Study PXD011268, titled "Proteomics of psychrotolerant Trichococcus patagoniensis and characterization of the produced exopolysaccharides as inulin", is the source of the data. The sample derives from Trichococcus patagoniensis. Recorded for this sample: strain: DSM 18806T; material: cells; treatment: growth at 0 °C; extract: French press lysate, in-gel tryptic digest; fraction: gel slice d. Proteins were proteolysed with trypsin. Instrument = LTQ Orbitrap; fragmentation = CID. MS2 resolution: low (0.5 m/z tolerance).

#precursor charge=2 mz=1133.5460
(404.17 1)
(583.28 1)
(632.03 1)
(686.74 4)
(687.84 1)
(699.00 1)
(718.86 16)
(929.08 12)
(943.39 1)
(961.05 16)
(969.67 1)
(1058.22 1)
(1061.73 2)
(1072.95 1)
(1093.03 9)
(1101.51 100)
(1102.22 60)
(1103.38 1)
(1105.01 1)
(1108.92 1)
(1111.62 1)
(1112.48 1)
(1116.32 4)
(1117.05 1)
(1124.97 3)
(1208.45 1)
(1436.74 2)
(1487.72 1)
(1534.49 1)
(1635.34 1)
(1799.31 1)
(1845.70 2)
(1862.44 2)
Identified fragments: 404.17 y_4+; 718.86 y_13++; 961.05 y_18++; 929.08 b_9+; 1487.72 b_14+; 1101.51 a_11+
Proposed peptides:
1. MVDLNAADVEAAMRM(+15.99)VEGTAR (prob. 0.80)
2. MVDLNAADVEAAM(+15.99)RMVEGTAR (prob. 0.10)
Protein match: Large ribosomal subunit protein uL11 (rplK, A0A2T5IJA7)
Taxon: Trichococcus patagoniensis